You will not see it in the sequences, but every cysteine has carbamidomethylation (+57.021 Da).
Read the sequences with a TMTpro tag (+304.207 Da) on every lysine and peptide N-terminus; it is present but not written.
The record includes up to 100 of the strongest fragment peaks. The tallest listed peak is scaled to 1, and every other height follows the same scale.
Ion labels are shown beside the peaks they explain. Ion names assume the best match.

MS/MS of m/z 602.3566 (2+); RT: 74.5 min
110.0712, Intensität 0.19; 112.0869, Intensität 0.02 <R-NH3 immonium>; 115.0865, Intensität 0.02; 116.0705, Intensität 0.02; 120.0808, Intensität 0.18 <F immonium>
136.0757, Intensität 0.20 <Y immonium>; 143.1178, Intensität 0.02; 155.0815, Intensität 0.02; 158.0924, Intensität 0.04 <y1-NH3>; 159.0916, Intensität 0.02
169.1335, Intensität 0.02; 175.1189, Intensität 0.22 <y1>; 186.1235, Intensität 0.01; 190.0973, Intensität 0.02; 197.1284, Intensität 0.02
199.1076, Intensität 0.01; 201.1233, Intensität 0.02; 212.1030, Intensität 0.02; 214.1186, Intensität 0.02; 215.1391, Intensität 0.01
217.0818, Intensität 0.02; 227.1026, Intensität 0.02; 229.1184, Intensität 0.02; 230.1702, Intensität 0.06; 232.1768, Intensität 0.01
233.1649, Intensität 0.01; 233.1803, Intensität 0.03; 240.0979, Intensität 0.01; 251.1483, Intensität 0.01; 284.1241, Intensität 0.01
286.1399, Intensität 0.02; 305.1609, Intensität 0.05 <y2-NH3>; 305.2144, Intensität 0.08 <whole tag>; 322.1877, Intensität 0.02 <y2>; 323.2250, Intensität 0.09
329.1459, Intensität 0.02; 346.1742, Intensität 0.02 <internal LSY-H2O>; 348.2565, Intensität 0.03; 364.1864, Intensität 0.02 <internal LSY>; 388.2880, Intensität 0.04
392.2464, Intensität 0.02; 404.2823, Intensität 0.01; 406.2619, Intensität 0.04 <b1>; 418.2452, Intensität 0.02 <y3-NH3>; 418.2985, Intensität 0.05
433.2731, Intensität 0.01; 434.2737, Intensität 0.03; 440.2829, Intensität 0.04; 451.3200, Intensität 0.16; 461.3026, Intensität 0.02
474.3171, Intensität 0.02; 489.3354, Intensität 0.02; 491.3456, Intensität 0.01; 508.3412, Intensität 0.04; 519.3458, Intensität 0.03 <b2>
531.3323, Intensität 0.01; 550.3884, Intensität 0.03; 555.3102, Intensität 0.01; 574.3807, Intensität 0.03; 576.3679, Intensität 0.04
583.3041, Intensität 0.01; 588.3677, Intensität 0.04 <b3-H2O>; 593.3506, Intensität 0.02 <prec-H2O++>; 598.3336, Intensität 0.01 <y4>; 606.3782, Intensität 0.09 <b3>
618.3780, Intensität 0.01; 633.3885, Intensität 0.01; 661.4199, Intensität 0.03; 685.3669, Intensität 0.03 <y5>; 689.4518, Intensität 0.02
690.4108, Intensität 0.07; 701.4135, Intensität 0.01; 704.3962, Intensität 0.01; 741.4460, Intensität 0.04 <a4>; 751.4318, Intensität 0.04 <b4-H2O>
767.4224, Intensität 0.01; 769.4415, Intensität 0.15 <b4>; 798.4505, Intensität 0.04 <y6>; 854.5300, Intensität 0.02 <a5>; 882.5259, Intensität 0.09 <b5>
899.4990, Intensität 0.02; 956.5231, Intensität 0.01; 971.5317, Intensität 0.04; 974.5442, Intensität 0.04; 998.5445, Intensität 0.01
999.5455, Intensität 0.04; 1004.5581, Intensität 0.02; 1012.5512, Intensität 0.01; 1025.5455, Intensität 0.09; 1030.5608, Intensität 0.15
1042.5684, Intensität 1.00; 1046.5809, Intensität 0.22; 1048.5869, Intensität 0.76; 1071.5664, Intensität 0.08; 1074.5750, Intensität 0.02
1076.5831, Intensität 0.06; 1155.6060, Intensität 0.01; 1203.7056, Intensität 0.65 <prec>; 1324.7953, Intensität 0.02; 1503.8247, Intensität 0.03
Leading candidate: TLSYLFR
Match probability: 0.99
Alternative assignments: none found
Mods: only the fixed ones
Calculated monoisotopic mass: 1202.6984 Da
Share of listed intensity explained: 34%
Protein: NADH dehydrogenase [ubiquinone] iron-sulfur protein 8, mitochondrial (Ndufs8, A0A8I6AL00)
Location: 100-106
Organism: Rattus norvegicus
Measured neutral mass: 1202.699 Da
Termini: one end was not made by the enzyme
Order not shown by the fragments: none

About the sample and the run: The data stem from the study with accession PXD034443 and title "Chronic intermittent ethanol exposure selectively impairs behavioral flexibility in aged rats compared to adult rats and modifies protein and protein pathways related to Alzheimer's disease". Derived from Rattus norvegicus. Recorded for this sample: material: hippocampus; time: young adult (8 weeks old at start); tmt mix: ethanol gavage and water gavage rats; fraction: 20. The digest was prepared with trypsin. The mass spectrometer was Q Exactive HF.